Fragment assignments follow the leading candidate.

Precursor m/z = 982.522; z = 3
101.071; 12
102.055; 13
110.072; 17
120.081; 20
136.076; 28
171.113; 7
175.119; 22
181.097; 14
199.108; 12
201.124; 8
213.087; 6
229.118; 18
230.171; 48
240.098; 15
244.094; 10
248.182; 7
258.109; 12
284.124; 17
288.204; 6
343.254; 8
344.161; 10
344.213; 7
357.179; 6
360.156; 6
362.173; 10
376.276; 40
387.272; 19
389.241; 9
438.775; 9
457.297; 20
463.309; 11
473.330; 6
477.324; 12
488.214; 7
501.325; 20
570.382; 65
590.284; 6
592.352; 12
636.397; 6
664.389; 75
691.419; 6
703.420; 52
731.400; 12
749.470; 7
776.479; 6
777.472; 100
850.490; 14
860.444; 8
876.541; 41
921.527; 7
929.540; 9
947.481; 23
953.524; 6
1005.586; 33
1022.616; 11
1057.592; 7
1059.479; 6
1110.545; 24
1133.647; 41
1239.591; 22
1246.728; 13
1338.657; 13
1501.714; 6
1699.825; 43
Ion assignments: 175.119 -> y1, 288.204 -> y2, 387.272 -> y3, 731.400 -> y6, 860.444 -> y7, 947.481 -> y8, 1110.545 -> y9, 1239.591 -> y10, 1338.657 -> y11, 1501.714 -> y12, 1699.825 -> y14, 501.325 -> b3, 664.389 -> b4, 777.472 -> b5, 876.541 -> b6, 1005.586 -> b7, 1133.647 -> b8, 1246.728 -> b9, 473.330 -> a3, 636.397 -> a4, 171.113 -> PT-CO internal, 181.097 -> PT-H2O internal, 199.108 -> PT internal, 201.124 -> VE-CO internal, 229.118 -> VE internal, 240.098 -> EQ-H2O internal, 258.109 -> EQ internal, 344.161 -> PTY-H2O internal, 357.179 -> VEQ internal, 362.173 -> PTY internal, 590.284 -> PTYVE internal, 101.071 -> imm Q, 102.055 -> imm E, 136.076 -> imm Y, 230.171 -> whole tag
Call: [+229.1629]-GTLYIVEQIPTYVEYSEQTDVLR (0.99)
PTMs: a TMT 6/10/11-plex tag on the N-terminus
Calculated mass: 2944.5273 Da
Share of listed intensity explained: 65%
Bond coverage: 17 of 22
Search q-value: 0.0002
Protein: Phospholipase B-like 1 (PLBD1, Q6P4A8)
Residues: 372-394
Taxon: Homo sapiens
Measured neutral mass: 2944.544 Da

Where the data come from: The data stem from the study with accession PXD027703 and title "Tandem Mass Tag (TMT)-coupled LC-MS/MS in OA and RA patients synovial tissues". Sample: Homo sapiens. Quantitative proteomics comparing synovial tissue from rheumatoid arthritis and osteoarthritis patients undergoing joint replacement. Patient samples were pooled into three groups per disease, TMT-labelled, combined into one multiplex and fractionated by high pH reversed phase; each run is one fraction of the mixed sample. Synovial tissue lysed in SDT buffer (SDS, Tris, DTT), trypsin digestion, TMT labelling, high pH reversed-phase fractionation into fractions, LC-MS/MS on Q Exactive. Recorded for this sample: run type: fraction series; material: synovial tissue; mixed groups: rheumatoid arthritis pools and osteoarthritis pools; extract: high pH reversed-phase peptide fraction. enzyme=trypsin. Run on Q Exactive, fragmented with HCD.